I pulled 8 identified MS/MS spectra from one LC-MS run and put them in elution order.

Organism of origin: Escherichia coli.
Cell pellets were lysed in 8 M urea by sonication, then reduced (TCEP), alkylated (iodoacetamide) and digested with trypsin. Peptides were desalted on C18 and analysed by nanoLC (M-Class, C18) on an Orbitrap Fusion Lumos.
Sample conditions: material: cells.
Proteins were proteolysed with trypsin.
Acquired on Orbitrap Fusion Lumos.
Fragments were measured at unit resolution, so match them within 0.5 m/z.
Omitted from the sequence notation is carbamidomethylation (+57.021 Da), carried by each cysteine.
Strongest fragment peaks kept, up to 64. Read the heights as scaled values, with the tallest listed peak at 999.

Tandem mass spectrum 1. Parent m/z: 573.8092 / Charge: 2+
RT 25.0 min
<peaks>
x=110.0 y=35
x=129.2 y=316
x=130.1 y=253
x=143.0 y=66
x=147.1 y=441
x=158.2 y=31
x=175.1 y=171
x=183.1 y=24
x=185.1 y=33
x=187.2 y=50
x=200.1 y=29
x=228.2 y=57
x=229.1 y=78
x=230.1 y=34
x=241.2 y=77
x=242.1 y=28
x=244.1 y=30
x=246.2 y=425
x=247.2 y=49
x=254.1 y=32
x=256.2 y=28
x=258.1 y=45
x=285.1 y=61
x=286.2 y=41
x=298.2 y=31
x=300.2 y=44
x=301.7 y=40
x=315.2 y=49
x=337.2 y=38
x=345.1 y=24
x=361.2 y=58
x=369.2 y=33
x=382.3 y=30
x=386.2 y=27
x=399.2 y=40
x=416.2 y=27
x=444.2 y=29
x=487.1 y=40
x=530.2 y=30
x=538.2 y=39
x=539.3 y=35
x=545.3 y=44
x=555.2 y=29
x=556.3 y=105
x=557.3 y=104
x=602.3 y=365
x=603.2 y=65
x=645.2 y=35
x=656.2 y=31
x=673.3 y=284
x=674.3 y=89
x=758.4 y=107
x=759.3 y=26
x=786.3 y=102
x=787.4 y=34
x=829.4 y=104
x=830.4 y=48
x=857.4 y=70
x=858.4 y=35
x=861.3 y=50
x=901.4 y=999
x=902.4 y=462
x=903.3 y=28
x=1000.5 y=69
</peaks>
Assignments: 129.2 is y1-H2O, 147.1 is y1, 228.2 is y2-H2O, 229.1 is y2-NH3, 241.2 is b2-NH3, 246.2 is y2, 258.1 is b2, 361.2 is y3, 487.1 is b4, 545.3 is y5, 602.3 is b5, 603.2 is b5 isotope, 656.2 is b6-NH3, 673.3 is b6, 674.3 is b6 isotope, 758.4 is a7, 786.3 is b7, 787.4 is b7 isotope, 901.4 is b8, 902.4 is b8 isotope, 1000.5 is b9
Sequences that fit:
* TRTQDAIDVK	firm, 99%

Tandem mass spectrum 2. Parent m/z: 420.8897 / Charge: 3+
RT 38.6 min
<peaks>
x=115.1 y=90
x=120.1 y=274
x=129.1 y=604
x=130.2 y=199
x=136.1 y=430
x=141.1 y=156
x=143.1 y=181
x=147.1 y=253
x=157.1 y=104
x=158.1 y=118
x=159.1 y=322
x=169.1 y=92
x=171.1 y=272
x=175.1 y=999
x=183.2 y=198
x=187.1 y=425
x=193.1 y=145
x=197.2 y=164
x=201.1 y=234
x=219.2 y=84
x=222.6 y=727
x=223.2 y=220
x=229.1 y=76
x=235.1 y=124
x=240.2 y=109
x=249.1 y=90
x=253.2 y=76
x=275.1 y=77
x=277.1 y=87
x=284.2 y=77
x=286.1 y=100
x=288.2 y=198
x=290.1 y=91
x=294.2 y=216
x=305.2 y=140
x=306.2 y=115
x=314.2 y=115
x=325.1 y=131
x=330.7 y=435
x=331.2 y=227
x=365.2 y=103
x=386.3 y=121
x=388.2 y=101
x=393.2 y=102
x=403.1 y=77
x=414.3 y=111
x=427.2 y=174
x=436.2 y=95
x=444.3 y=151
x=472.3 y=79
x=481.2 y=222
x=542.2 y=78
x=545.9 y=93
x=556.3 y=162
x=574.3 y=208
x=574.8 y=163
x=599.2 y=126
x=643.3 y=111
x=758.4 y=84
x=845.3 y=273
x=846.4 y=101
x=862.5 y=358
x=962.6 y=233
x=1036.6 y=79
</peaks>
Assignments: 143.1 is a2, 158.1 is y1-NH3, 171.1 is b2, 175.1 is y1, 222.6 is y3^2, 314.2 is y2-NH3, 330.7 is y5^2, 331.2 is y2, 388.2 is y6^2, 444.3 is y3, 472.3 is y8-H2O^2, 481.2 is y8^2, 542.2 is y4-NH3, 545.9 is y9^2, 574.3 is y10^2, 758.4 is y6-NH3, 862.5 is y7
Sequences that fit:
* LGEVSDTDIRR	firm, 99%

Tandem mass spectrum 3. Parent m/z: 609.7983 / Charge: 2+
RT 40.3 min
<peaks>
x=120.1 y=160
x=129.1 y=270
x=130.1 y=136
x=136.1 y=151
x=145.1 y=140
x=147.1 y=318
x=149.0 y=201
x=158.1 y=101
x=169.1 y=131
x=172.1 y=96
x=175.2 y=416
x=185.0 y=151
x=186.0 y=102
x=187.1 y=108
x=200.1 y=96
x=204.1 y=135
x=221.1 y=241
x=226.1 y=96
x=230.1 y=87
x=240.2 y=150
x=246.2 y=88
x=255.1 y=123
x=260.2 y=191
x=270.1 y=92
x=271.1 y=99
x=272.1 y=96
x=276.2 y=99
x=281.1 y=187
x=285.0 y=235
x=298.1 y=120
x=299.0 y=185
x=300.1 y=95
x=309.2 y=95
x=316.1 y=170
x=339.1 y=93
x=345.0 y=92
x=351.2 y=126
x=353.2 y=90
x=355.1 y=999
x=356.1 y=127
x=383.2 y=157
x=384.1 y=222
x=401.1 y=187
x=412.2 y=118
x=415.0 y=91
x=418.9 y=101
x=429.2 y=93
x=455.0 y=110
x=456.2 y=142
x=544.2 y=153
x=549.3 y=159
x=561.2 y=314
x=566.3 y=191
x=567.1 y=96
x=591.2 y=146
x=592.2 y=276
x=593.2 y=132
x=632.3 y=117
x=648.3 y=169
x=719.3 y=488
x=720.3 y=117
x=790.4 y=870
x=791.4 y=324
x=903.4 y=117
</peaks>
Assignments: 145.1 is b2, 175.2 is y1, 298.1 is b4-H2O, 299.0 is b4-NH3, 316.1 is b4, 401.1 is a5, 412.2 is b5-NH3, 429.2 is b5, 561.2 is y5, 632.3 is y6, 719.3 is y7, 720.3 is y7 isotope, 790.4 is y8, 791.4 is y8 isotope, 903.4 is y9
Sequences that fit:
* GSGNIASAPAMSR	firm, 99%

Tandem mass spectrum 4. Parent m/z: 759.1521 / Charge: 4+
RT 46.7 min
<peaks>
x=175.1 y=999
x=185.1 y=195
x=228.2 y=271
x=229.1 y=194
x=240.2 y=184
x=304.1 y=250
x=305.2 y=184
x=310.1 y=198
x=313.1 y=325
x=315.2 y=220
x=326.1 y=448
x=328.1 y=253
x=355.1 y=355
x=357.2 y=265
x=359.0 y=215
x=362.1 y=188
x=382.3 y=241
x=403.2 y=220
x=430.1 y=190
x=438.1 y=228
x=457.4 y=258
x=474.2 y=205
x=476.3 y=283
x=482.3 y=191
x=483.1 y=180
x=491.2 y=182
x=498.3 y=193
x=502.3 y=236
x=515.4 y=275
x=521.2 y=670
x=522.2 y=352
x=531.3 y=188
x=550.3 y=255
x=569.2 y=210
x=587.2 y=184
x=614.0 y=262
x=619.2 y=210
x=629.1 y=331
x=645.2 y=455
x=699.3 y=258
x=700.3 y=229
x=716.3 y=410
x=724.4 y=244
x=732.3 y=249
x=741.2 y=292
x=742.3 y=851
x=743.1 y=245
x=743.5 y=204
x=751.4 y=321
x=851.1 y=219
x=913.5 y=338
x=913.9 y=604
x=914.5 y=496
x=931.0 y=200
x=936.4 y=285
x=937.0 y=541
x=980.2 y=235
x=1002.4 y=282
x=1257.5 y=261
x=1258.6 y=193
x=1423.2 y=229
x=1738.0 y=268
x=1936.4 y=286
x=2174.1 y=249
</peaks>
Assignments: 175.1 is y1, 228.2 is b2 or y2-H2O, 315.2 is y6^2, 326.1 is y3-NH3, 357.2 is b3, 491.2 is b8^2, 498.3 is y5-NH3, 515.4 is y5, 629.1 is y6, 751.4 is y14^2, 913.9 is y17^2, 936.4 is y25^3, 1002.4 is y9, 1257.5 is y12, 1258.6 is y12 isotope
Sequences that fit:
* VQEQPKRDVKPVESRPASPFENTAPAR	good, 90%

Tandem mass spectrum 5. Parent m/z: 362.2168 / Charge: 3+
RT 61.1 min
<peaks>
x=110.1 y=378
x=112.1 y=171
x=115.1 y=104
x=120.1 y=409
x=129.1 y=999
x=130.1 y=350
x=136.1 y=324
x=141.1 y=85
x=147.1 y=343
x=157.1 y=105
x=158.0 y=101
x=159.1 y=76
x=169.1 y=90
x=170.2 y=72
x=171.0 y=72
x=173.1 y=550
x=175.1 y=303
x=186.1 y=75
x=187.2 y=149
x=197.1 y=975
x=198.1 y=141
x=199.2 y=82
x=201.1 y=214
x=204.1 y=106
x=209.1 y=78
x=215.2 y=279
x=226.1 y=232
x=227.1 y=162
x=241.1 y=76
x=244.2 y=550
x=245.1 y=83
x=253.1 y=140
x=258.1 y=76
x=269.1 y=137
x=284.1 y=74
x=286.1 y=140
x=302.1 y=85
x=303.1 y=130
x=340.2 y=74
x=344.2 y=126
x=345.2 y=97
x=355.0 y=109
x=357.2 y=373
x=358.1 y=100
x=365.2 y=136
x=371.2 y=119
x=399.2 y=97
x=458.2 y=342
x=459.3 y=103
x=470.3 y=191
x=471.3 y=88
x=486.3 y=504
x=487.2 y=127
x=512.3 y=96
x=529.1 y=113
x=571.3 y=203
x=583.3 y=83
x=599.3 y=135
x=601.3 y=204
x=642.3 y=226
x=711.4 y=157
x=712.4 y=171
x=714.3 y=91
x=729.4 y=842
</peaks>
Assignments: 129.1 is y1-H2O, 147.1 is y1, 187.2 is y3^2, 215.2 is a2, 226.1 is y2-H2O or b2-NH3, 244.2 is y2, 357.2 is b6^2, 365.2 is y6^2, 512.3 is y4-NH3, 642.3 is y5, 712.4 is b6, 729.4 is y6
Sequences that fit:
* EILSLREPK	firm, 98%

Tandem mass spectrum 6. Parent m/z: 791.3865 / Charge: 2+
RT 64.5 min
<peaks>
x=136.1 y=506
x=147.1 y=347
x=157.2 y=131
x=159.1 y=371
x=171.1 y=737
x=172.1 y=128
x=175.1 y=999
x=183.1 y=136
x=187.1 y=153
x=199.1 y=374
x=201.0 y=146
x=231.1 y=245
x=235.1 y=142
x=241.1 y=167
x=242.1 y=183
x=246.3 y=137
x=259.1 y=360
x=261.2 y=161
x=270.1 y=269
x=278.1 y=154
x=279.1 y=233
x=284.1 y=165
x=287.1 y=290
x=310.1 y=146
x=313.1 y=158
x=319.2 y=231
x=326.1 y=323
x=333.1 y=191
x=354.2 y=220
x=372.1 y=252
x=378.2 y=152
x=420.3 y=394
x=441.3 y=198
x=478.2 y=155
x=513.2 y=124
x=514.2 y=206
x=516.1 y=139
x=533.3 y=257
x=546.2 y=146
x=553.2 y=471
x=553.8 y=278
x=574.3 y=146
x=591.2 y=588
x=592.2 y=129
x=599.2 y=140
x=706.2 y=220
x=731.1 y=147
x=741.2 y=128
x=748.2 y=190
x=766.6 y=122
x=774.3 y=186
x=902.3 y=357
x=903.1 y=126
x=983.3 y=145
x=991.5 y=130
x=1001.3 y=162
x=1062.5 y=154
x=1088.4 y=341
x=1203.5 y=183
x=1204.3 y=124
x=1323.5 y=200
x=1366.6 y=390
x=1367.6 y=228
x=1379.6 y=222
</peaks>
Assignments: 136.1 is immonium Y, 157.2 is y1-H2O, 159.1 is immonium W, 171.1 is a2, 175.1 is y1, 199.1 is b2, 287.1 is y2-NH3, 546.2 is b5-H2O, 553.2 is y9^2, 574.3 is y4-NH3, 591.2 is y4, 592.2 is y4 isotope, 706.2 is y5, 991.5 is b9, 1203.5 is y10-NH3, 1204.3 is y10-NH3 isotope
Sequences that fit:
* VVYDSVGRDTWER	good, 90%

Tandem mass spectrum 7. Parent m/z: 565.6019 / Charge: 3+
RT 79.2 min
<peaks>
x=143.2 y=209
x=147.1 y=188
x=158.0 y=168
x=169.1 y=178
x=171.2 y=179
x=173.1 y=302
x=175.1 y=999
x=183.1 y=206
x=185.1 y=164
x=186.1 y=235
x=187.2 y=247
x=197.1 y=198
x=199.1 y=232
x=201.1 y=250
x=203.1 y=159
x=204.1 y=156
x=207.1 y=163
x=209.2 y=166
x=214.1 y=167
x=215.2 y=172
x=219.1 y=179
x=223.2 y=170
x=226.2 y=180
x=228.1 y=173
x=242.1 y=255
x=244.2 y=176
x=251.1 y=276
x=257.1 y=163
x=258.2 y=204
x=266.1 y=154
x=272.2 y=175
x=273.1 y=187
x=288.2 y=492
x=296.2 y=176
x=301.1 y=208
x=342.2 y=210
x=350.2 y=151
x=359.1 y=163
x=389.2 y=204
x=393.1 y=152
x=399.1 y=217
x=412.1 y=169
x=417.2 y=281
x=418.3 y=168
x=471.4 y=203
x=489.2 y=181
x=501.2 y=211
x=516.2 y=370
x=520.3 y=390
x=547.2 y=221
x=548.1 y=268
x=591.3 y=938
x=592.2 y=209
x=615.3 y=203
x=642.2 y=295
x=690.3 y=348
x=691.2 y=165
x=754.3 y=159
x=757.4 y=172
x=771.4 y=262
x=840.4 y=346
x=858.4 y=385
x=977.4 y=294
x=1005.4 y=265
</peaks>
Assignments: 175.1 is y1, 228.1 is b2, 272.2 is y2-H2O, 273.1 is y2-NH3, 296.2 is y5^2, 342.2 is b3, 389.2 is y3, 520.3 is y4, 591.3 is y5, 592.2 is y5 isotope, 642.2 is b6, 690.3 is y6, 691.2 is y6 isotope, 771.4 is b7, 858.4 is b8, 1005.4 is b9
Sequences that fit:
* RANENGESFVAMVDR	firm, 99%

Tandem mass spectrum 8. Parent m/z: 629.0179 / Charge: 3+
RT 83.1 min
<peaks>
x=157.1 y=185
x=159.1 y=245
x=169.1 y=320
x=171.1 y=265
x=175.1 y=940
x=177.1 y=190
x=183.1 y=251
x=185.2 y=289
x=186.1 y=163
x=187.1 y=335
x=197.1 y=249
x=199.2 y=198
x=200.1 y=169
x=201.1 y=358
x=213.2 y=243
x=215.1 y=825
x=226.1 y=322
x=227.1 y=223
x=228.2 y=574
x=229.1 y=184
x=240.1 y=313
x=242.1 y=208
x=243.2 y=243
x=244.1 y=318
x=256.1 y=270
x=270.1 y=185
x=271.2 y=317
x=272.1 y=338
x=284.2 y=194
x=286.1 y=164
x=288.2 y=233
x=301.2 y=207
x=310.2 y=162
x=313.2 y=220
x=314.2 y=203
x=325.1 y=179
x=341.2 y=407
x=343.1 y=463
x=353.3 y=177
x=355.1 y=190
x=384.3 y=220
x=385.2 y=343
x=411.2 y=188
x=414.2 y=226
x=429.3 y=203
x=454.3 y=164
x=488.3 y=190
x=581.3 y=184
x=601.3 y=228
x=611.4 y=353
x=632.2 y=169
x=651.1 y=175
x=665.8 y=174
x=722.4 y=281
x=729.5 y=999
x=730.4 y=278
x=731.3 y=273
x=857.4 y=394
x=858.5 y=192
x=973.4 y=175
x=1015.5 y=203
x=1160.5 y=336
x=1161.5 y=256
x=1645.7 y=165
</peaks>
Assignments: 157.1 is y1-H2O, 175.1 is y1, 228.2 is b3, 325.1 is b4-H2O, 343.1 is b4, 414.2 is a5, 429.3 is y7^2, 632.2 is y5, 665.8 is y12^2, 722.4 is y13^2, 729.5 is y6, 730.4 is y6 isotope, 857.4 is y7, 858.5 is y7 isotope, 1160.5 is y10, 1161.5 is y10 isotope
Sequences that fit:
* AGVDVLGISTDKPEKLSR	firm, 99%